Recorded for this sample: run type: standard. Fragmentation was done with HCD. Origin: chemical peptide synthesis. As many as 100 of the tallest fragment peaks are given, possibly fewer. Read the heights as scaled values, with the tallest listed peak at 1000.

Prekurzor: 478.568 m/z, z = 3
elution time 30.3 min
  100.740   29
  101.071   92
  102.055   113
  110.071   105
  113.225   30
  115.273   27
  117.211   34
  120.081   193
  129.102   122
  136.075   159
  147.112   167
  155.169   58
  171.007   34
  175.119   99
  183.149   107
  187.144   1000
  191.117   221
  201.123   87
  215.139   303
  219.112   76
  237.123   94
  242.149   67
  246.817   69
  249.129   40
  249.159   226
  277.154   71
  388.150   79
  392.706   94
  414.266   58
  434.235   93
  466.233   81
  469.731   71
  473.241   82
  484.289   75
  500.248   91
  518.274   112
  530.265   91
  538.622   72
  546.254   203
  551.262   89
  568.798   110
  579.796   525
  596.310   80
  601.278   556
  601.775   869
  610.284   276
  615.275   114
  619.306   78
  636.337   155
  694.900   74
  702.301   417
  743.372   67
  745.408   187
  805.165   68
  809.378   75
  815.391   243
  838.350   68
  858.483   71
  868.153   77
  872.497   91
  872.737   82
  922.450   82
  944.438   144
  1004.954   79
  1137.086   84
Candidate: TLQFEISDSHEK (0.99)
Monoisotopic mass: 1432.6834 Da
Matched intensity: 56%
Cleavages seen: 8 of 11
Measured neutral mass: 1432.682 Da
Assigned peaks: a2+ 187.144, y10-NH3++ 601.775, y10-H2O++ 601.278, y6+ 702.301, b2+ 215.139, y10++ 610.284, y7+ 815.391, y9++ 546.254, imm(F) 120.081, y1+ 147.112, y8+ 944.438, y1-H2O+ 129.102, y5+ 615.275, imm(E) 102.055, imm(H) 110.071, imm(Q) 101.071, y4+ 500.248, int. IS 201.123, b4-NH3+ 473.241, b5+ 619.306, int. LQ 242.149